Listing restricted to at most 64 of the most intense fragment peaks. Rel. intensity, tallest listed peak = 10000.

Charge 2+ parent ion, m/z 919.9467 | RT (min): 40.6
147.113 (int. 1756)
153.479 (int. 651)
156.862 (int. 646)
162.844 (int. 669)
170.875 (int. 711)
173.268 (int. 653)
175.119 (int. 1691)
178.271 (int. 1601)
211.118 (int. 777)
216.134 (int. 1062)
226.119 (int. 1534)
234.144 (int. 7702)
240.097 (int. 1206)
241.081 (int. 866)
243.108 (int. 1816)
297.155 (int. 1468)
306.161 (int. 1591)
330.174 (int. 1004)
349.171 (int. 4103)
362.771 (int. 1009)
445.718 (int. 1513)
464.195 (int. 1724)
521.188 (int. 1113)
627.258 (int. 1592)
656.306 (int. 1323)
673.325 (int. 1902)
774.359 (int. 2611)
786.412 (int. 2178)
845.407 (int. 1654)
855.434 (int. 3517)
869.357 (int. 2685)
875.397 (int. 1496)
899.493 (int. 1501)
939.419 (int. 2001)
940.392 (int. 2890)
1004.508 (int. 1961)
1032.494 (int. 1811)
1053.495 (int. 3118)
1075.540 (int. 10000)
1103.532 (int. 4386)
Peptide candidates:
* KNSNTQIIAGGQYDN(+0.98)SK [99%]
Molecular formula: C76H123N23O30 | Error: -1.0 ppm | Bonds covered: 10 of 16 | Protein: Multifunctional fusion protein (g.33760, A0A1B6GJ23) | Protein positions: 415-431
Marked peaks:
147.113 (int. 1756) y1
153.479 (int. 651) ?
156.862 (int. 646) ?
162.844 (int. 669) ?
170.875 (int. 711) ?
173.268 (int. 653) ?
175.119 (int. 1691) ?
178.271 (int. 1601) ?
211.118 (int. 777) ?
216.134 (int. 1062) y2-H2O
226.119 (int. 1534) b2-NH3
234.144 (int. 7702) y2
240.097 (int. 1206) ?
241.081 (int. 866) ?
243.108 (int. 1816) internal GGQ
297.155 (int. 1468) ?
306.161 (int. 1591) ?
330.174 (int. 1004) b3
349.171 (int. 4103) y3
362.771 (int. 1009) ?
445.718 (int. 1513) ?
464.195 (int. 1724) y4
521.188 (int. 1113) ?
627.258 (int. 1592) y5
656.306 (int. 1323) b6-NH3
673.325 (int. 1902) b6
774.359 (int. 2611) ?
786.412 (int. 2178) b7
845.407 (int. 1654) ?
855.434 (int. 3517) ?
869.357 (int. 2685) y8
875.397 (int. 1496) ?
899.493 (int. 1501) b8
939.419 (int. 2001) ?
940.392 (int. 2890) y9
1004.508 (int. 1961) ?
1032.494 (int. 1811) ?
1053.495 (int. 3118) y10
1075.540 (int. 10000) ?
1103.532 (int. 4386) ?

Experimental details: Experimental condition: organism: Cuerna striata; material: spermatostyles (pooled from several males); extract: SDS-PAGE gel slice, in-gel tryptic digest; fraction: gel slice 2. Enzyme used for proteolysis: trypsin. Data acquired on Orbitrap Fusion Lumos.